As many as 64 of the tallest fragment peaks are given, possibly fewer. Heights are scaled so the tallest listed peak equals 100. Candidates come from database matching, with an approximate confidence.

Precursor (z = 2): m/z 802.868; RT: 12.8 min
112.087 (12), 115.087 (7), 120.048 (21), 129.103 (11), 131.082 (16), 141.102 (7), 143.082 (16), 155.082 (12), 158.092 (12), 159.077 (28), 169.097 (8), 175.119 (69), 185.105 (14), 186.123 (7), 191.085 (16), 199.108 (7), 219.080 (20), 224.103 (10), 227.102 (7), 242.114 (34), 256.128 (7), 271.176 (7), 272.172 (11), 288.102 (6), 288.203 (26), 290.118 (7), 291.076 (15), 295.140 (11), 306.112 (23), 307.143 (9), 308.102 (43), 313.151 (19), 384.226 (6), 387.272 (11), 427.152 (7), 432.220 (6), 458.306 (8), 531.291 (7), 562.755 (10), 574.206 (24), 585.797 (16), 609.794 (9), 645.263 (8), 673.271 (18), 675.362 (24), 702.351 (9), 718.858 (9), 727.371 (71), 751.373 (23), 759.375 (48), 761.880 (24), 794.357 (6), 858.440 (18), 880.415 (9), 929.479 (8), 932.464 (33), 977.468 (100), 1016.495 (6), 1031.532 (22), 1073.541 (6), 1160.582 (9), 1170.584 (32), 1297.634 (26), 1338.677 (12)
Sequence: C(+47.98)RHEVEQGC(+57.02)AVLR [high]
Calculated monoisotopic mass: 1603.7195 Da
Explained intensity: 39%
Bond coverage: 10 of 12
Protein: Talin rod domain-containing protein 1 (TLNRD1, Q9H1K6)
Protein positions: 156-168
Fragment ions:
y12 2+: 727.371
y1: 175.119
b2: 308.102
y8: 932.464
y2: 288.203
y11: 1297.634
y6: 675.362
b4: 574.206
y9: 1031.532
b5: 673.271
b2-NH3: 291.076
Imm-R-NH3: 112.087
y1-NH3: 158.092
y3: 387.272
y10: 1160.582
y12-NH3 2+: 718.858
y4: 458.306
y2-NH3: 271.176
b3-H2O: 427.152
parent-NH3 2+: 794.357

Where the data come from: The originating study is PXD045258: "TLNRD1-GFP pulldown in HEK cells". Organism: Homo sapiens. Protease for the digest: trypsin. The measurements used Orbitrap Fusion Lumos as the mass spectrometer and HCD for fragmentation.